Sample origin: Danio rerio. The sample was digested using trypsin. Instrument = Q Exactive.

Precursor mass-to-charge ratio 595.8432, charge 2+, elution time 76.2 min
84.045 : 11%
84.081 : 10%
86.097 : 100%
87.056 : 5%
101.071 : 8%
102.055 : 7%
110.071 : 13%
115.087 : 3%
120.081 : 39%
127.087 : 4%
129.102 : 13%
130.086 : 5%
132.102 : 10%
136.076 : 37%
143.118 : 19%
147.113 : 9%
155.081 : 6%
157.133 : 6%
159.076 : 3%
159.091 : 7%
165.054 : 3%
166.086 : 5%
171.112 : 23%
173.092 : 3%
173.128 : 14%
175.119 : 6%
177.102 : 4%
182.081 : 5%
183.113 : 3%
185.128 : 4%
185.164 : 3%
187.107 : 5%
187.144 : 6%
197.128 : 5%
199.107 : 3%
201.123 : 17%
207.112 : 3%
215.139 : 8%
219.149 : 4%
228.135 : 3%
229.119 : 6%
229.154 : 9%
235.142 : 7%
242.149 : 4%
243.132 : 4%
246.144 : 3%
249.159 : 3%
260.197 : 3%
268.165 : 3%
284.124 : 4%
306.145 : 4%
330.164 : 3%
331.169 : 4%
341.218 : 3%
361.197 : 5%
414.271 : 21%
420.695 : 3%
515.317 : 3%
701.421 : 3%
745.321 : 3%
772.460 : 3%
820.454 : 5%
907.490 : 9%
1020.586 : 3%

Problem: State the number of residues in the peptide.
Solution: Its length is 12 residues.

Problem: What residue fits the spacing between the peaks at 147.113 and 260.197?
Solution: The gap is 113.084, which matches leucine or isoleucine (L/I), residue mass 113.084.

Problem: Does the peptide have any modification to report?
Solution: No modifications to list.

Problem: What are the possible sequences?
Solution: VALSGTFTPGIK, 0.99

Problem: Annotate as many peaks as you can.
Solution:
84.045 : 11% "?"
84.081 : 10% "Imm-K-NH3"
86.097 : 100% "Imm-L/I"
87.056 : 5% "?"
101.071 : 8% "?"
102.055 : 7% "?"
110.071 : 13% "?"
115.087 : 3% "?"
120.081 : 39% "Imm-F"
127.087 : 4% "int. PG-CO"
129.102 : 13% "y1-H2O"
130.086 : 5% "y1-NH3"
132.102 : 10% "?"
136.076 : 37% "?"
143.118 : 19% "a2"
147.113 : 9% "y1"
155.081 : 6% "int. PG"
157.133 : 6% "int. AL-CO"
159.076 : 3% "int. GT"
159.091 : 7% "?"
165.054 : 3% "?"
166.086 : 5% "?"
171.112 : 23% "b2"
173.092 : 3% "?"
173.128 : 14% "int. LS-CO"
175.119 : 6% "?"
177.102 : 4% "?"
182.081 : 5% "?"
183.113 : 3% "int. LS-H2O"
185.128 : 4% "int. AL"
185.164 : 3% "?"
187.107 : 5% "?"
187.144 : 6% "?"
197.128 : 5% "?"
199.107 : 3% "int. TP"
201.123 : 17% "int. LS"
207.112 : 3% "?"
215.139 : 8% "?"
219.149 : 4% "?"
228.135 : 3% "?"
229.119 : 6% "?"
229.154 : 9% "?"
235.142 : 7% "?"
242.149 : 4% "?"
243.132 : 4% "?"
246.144 : 3% "?"
249.159 : 3% "?"
260.197 : 3% "y2"
268.165 : 3% "int. PGI"
284.124 : 4% "?"
306.145 : 4% "int. GTF"
330.164 : 3% "?"
331.169 : 4% "?"
341.218 : 3% "?"
361.197 : 5% "?"
414.271 : 21% "y4"
420.695 : 3% "?"
515.317 : 3% "y5"
701.421 : 3% "?"
745.321 : 3% "?"
772.460 : 3% "?"
820.454 : 5% "y8"
907.490 : 9% "y9"
1020.586 : 3% "?"

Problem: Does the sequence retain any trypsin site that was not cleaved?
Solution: No site was missed.